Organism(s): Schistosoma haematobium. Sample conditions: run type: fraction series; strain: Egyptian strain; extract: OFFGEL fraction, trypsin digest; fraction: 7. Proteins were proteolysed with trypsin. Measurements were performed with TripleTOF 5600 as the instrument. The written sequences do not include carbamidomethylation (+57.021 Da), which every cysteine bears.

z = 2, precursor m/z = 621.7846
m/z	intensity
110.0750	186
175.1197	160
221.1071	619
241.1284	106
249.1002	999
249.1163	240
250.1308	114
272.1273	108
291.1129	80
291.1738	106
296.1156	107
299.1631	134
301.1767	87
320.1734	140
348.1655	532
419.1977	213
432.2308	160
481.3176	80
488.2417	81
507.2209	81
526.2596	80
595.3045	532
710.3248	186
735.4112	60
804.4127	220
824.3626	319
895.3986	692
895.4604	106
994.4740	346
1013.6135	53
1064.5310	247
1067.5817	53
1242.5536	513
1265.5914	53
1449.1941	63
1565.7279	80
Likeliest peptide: [Gln->pyro-Glu]-QHVANDYAWR (prob. 0.99)
PTMs: cyclisation to pyroglutamate on the N-terminus
Chemical formula: C56H75N17O16
Theoretical neutral mass: 1241.5578 Da
Intensity explained: 62%
Backbone bonds with an ion: 7 of 9
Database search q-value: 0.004
Source protein: Alpha-mannosidase (MAN2B1_1, A0A922S430)
Protein's organism: Schistosoma haematobium
Peak identities: 175.1197 = y1 | 221.1071 = a2 | 249.1002 = b2 | 320.1734 = a3 | 348.1655 = b3 | 419.1977 = b4 | 432.2308 = y3 | 595.3045 = y4 | 710.3248 = y5 | 824.3626 = y6 | 895.3986 = y7 | 994.4740 = y8